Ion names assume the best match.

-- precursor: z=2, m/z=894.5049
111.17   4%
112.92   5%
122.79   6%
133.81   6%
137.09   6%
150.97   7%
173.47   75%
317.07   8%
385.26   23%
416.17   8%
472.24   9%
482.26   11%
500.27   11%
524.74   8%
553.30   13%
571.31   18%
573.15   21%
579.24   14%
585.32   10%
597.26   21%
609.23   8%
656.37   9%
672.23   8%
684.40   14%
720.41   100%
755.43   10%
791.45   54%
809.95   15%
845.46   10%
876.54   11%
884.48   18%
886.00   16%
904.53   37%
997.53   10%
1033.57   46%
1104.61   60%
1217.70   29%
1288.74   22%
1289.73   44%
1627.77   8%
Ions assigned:
* 385.26 = y3
* 720.41 = y6
* 791.45 = y7
* 904.53 = y8
* 1033.57 = y9
* 1104.61 = y10
* 1217.70 = y11
* 1288.74 = y12
* 500.27 = b5
* 571.31 = b6
* 684.40 = b7
* 755.43 = b8
* 884.48 = b9
* 482.26 = b5-H2O
* 553.30 = b6-H2O
* 886.00 = precursor-NH3++
Putative peptide: VASEIALAELAPTHPIR (very strong, 99%)
Mods: none; Theoretical neutral mass: 1786.9941 Da; Precursor error: +0.6 ppm; Matched intensity: 59%; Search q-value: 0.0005; Source protein: 14-3-3 family protein Rad24 (rad24, B6K202); Protein positions: 156-172

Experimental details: Origin (species): Schizosaccharomyces japonicus. Conditions of this sample: material: vegetative cells; genotype: parental strain (untagged); treatment: no bait (parental control); extract: streptavidin enrichment of biotinylated proteins. The proteins were cleaved with trypsin. MS2 spectra: HCD, acquired on Orbitrap Fusion.